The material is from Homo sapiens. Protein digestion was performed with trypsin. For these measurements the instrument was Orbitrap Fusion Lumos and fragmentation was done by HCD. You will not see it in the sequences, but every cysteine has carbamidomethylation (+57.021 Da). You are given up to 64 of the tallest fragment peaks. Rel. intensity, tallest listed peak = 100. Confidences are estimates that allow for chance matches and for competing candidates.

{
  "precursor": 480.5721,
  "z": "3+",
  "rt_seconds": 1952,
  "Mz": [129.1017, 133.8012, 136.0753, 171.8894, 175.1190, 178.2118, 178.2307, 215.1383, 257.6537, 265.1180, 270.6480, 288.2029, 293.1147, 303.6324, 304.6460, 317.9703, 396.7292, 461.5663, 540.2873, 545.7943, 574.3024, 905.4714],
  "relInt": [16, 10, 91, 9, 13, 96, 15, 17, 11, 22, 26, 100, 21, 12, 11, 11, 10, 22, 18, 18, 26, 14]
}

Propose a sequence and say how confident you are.
YEK(gg)EVHHDIR [99%]

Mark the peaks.
Y immonium 136.0753, y_1 175.1190, a_2 265.1180, y_4²⁺ 270.6480, y_2 288.2029, b_2 293.1147, y_4 540.2873, y_8²⁺ 574.3024

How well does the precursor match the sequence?
Calculated m/z: 480.5724; error: -0.6 ppm.

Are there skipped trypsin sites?
Missed sites: 0.

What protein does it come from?
Coxsackievirus and adenovirus receptor (CXADR, P78310), residues 269 to 278.

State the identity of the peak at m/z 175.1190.
You are looking at y_1 at m/z 175.1190, which corresponds to the last residue (R), charge 1+.